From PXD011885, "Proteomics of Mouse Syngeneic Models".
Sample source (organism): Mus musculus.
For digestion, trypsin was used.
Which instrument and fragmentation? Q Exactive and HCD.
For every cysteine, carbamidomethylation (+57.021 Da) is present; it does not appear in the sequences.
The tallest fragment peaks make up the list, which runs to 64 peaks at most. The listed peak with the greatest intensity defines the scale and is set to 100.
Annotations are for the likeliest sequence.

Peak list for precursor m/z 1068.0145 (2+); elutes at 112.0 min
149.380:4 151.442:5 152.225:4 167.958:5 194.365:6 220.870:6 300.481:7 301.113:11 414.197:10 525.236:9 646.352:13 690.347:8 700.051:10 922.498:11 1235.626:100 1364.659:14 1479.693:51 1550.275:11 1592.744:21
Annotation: y5 = 646.352; y7 +YI = 922.498; y10 +PSE = 1235.626; y11 +E = 1364.659; y12 +D = 1479.693; internal-DGQ = 301.113; internal-LDGQ = 414.197
Putative IDs:
1) ELDGQLDEPSEYIQTLER - 90%
Modifications: none | Monoisotopic mass: 2134.0066 Da | Matched intensity: 68% | Bonds covered: 5 of 17 | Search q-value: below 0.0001 | Protein: Nuclear pore complex protein Nup98-Nup96 (Nup98, Q6PFD9) | Organism: Mus musculus | Order not shown by the fragments: E1-L6, P9-E11, Y12-I13, Q14-R18